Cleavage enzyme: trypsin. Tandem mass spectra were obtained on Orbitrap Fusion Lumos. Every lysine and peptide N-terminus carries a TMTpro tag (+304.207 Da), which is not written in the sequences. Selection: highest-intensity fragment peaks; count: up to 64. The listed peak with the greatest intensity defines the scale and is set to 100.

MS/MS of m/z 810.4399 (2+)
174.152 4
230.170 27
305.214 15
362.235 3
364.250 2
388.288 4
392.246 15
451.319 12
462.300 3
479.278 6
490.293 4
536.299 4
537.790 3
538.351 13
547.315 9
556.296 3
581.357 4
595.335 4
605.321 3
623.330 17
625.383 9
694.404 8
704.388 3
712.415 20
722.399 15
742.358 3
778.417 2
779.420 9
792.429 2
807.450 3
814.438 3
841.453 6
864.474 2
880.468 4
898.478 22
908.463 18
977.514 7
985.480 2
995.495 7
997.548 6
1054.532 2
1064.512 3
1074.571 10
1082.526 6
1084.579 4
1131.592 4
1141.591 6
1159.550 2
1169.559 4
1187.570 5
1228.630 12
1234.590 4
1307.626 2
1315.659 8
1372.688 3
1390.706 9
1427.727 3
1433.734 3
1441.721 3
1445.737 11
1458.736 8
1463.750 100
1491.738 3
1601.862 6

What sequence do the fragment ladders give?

From precursor m/z 810.4399 and charge 2+, the neutral mass comes to 1618.865 Da.

y ions: C-terminus first, starting mass water plus a proton (19.018):
y1 451.319: +432.301 = K(+304.21)
y2 538.351: +87.032 = S
y3 625.383: +87.032 = S
y4 712.415: +87.032 = S
y5 841.453: +129.038 = E
y6 898.478: +57.025 = G
y7 997.548: +99.070 = V
y8 1084.579: +87.031 = S
y9 1141.591: +57.012 = G
y10 1228.630: +87.039 = S
Whole peptide (MH+) minus the last y ion: 391.24 = S with the terminal +304.21

The b-ion series, read from the N-terminus, with a start of 1.007 (one proton):
b1 392.246: +391.239 = S with the terminal +304.21
b2 479.278: +87.032 = S
b3 536.299: +57.021 = G
b4 623.330: +87.031 = S
b5 722.399: +99.069 = V
b6 779.420: +57.021 = G
b7 908.463: +129.043 = E
b8 995.495: +87.032 = S
b9 1082.526: +87.031 = S
b10 1169.559: +87.033 = S
Remaining mass between the last b ion and MH+ - H2O: 432.30 = K(+304.21)

We match the spectrum to SSGSVGESSSK, calculated mass 1618.866 Da.

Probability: 99%
Fragment ions: 451.319: y1 +K, 538.351: y2 +S, 625.383: y3 +S, 712.415: y4 +S, 841.453: y5 +E, 898.478: y6 +G, 997.548: y7 +V, 1084.579: y8 +S, 1141.591: y9 +G, 1228.630: y10 +S, 392.246: b1 +S, 479.278: b2 +S, 536.299: b3 +G, 623.330: b4 +S, 722.399: b5 +V, 779.420: b6 +G, 908.463: b7 +E, 995.495: b8 +S, 1082.526: b9 +S, 1169.559: b10 +S, 694.404: y4-H2O, 880.468: y6-H2O, 605.321: b4-H2O, 704.388: b5-H2O, 1064.512: b9-H2O, 364.250: a1, 595.335: a4, 1054.532: a9, 305.214: whole tag